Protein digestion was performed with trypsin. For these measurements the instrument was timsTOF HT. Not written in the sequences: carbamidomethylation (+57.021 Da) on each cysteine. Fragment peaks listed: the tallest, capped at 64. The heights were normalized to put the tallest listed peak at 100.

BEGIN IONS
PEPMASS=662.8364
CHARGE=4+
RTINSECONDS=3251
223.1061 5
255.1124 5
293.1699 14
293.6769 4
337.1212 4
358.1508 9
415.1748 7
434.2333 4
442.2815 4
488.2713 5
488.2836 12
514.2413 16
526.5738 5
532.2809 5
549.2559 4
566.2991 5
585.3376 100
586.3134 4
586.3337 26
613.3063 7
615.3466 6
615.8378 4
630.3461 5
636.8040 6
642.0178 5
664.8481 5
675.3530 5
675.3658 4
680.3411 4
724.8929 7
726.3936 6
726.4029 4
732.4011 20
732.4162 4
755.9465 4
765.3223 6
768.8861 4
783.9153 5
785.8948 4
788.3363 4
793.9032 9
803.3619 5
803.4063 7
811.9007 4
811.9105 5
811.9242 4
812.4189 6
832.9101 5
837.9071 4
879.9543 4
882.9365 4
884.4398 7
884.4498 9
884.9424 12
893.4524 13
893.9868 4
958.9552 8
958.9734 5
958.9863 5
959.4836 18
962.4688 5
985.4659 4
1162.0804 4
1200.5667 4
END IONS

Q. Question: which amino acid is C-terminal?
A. Arginine (R)

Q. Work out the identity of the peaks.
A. y4 (488.28), y5 (585.34), y5²⁺ (293.17), y6 (732.40), y10 (1200.57), y16²⁺ (882.94), b3 (358.15), b4 (415.17), b5 (514.24), b6 (613.31), b7 (726.39), b9 (884.45), b14²⁺ (675.35), b15²⁺ (724.89), b17²⁺ (811.92), b18²⁺ (893.45), b19²⁺ (958.97), b18-H2O²⁺ (884.44), b17²⁺+i (812.42), b18-H2O²⁺+i (884.94)

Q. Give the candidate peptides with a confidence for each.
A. GYHGVVITGTGLGHVSSYMFPALER
Estimated probability: 99%

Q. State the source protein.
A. Glutamyl-tRNA(Gln) amidotransferase subunit D (gatD, A0ABY6HUC2), residues 340 to 364.